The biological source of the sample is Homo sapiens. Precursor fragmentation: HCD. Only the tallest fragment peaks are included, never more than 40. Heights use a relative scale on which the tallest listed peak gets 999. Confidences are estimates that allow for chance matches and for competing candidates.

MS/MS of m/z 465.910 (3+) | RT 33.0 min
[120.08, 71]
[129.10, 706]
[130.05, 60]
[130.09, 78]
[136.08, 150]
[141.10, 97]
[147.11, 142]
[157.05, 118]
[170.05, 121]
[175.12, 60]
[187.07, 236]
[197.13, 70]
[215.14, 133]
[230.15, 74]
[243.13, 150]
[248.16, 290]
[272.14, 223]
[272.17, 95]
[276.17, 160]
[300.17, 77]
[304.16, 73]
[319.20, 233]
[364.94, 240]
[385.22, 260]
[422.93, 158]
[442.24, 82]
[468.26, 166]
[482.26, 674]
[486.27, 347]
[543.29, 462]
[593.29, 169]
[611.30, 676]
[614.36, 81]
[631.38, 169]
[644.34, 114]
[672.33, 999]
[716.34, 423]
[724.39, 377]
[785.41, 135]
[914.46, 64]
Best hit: RDLTGELEYATK 99%
Mods: none
Molecular formula: C60H98N16O22
Monoisotopic mass: 1394.7042 Da
Explained intensity: 77%
Protein: PITH domain-containing protein 1 (PITHD1, Q9GZP4)
Protein positions: 131-142
Peak annotations:
129.10	y1-H2O+
130.09	y1-NH3+
136.08	imm Y
147.11	y1+
187.07	int(GE)
197.13	int(LT-H2O)
215.14	int(LT)
230.15	y2-H2O+
243.13	int(EL)
248.16	y2+
272.14	b2+
319.20	y3+
385.22	b3+
468.26	b4-H2O+
482.26	y4+
486.27	b4+
543.29	b5+
593.29	y5-H2O+
611.30	y5+
644.34	a6+
672.33	b6+
724.39	y6+
785.41	b7+
914.46	b8+